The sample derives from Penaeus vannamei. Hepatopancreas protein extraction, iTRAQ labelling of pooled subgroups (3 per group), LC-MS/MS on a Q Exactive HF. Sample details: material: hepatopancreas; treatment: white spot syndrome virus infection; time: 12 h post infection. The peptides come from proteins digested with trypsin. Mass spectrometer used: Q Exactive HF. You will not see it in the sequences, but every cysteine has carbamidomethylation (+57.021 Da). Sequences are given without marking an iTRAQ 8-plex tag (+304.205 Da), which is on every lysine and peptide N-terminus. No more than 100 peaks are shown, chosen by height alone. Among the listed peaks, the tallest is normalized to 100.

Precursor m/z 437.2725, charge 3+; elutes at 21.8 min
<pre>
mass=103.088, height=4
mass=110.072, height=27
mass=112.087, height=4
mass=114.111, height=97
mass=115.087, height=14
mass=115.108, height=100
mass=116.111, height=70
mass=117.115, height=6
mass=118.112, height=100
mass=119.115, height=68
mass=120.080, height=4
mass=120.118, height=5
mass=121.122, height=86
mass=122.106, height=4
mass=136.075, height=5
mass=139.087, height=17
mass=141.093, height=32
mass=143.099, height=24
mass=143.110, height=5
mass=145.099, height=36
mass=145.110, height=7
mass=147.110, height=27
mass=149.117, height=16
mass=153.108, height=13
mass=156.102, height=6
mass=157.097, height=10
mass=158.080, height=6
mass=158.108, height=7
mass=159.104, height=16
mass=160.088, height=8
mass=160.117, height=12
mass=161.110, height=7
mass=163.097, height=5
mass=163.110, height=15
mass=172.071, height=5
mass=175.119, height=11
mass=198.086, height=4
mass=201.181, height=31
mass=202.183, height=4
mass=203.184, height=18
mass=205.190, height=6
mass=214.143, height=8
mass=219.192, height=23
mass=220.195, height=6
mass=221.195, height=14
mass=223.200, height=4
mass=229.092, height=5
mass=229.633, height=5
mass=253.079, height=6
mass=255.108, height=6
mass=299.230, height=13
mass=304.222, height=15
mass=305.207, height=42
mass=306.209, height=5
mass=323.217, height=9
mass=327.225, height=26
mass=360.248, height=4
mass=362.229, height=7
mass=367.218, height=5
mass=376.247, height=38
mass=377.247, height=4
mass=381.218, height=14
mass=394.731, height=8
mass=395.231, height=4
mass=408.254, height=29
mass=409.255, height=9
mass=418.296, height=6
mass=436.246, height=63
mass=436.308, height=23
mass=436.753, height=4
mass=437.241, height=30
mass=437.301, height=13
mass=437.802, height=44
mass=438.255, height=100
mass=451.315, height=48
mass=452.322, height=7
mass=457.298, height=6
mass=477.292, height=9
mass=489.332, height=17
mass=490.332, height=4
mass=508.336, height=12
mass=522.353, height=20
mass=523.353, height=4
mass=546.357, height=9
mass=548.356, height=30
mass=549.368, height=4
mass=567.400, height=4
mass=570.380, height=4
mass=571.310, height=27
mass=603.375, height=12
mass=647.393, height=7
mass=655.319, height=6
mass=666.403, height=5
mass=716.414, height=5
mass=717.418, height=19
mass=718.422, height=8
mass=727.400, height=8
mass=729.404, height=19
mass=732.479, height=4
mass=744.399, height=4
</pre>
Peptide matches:
- ALGGNAAK (confidence 99%)
Monoisotopic mass: 1308.7975 Da; Cleavages seen: 7 of 7; Precursor neutral mass: 1308.796 Da; Order not fixed by the main ion series: none
What each peak is: 114.111 = reporter ion, 115.108 = reporter ion, 116.111 = reporter ion, 117.115 = reporter ion, 118.112 = reporter ion, 119.115 = reporter ion, 120.118 = reporter ion, 121.122 = reporter ion, 376.247 = b1, 377.247 = b1 isotope, 451.315 = y1, 452.322 = y1 isotope, 489.332 = b2, 490.332 = b2 isotope, 522.353 = y2, 523.353 = y2 isotope, 546.357 = b3, 603.375 = b4, 717.418 = b5, 718.422 = b5 isotope